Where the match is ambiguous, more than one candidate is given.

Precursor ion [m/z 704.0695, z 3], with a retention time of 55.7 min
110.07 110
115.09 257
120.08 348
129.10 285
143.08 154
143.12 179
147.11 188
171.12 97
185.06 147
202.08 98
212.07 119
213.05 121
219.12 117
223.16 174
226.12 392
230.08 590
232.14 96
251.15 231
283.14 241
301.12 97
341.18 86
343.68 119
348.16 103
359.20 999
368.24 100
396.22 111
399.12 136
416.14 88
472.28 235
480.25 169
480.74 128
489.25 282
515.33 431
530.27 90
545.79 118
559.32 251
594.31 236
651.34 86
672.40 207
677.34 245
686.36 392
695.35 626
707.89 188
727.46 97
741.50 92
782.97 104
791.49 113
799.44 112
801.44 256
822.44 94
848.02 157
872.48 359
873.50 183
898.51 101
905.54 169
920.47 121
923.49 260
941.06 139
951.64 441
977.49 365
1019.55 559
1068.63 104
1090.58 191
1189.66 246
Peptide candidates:
1) DNADLQNM[+15.9949]LKPILIPTGIK - 0.90
Molecular formula: C93H160N24O29S
Intensity explained: 25%
Cleavages seen: 9 of 18
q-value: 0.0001
Stretches of unproven order: D1-N2, N7-K10, P11-I12, P15-I18
Assignments:
110.07 110 ?
115.09 257 ?
120.08 348 ?
129.10 285 y1-H2O
143.08 154 ?
143.12 179 ?
147.11 188 y1
171.12 97 ?
185.06 147 ?
202.08 98 a2
212.07 119 b2-H2O
213.05 121 b2-NH3
219.12 117 ?
223.16 174 ?
226.12 392 ?
230.08 590 b2
232.14 96 ?
251.15 231 ?
283.14 241 ?
301.12 97 b3
341.18 86 ?
343.68 119 ?
348.16 103 ?
359.20 999 ?
368.24 100 ?
396.22 111 ?
399.12 136 b4-NH3
416.14 88 b4
472.28 235 ?
480.25 169 ?
480.74 128 ?
489.25 282 ?
515.33 431 y5
530.27 90 ?
545.79 118 ?
559.32 251 ?
594.31 236 ?
651.34 86 ?
672.40 207 ?
677.34 245 ?
686.36 392 ?
695.35 626 ?
707.89 188 ?
727.46 97 y13++
741.50 92 y7
782.97 104 y14-NH3++
791.49 113 y14++
799.44 112 ?
801.44 256 ?
822.44 94 ?
848.02 157 y15++
872.48 359 ?
873.50 183 ?
898.51 101 ?
905.54 169 y16++
920.47 121 ?
923.49 260 ?
941.06 139 y17++
951.64 441 y9
977.49 365 ?
1019.55 559 ?
1068.63 104 ?
1090.58 191 ?
1189.66 246 ?
Probably co-isolated: HIAGTNTPQGIFAEISLPDK, 3+, precursor 703.71. Ions: b2 251.15, y3 359.20, y4 472.28, y5 559.32, b6 594.31, y6 672.40, b7 695.35, y7 801.44, y8 872.48, b9 920.47, b10 977.49, y9 1019.55, b11 1090.58, y11 1189.66

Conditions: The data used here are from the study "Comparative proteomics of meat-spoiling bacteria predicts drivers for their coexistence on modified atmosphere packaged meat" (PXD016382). Conditions of this sample: material: bacterial cells; medium: meat simulation medium; time: exponential growth phase. Cleaved with trypsin. Run on Q Exactive HF-X, fragmented with HCD.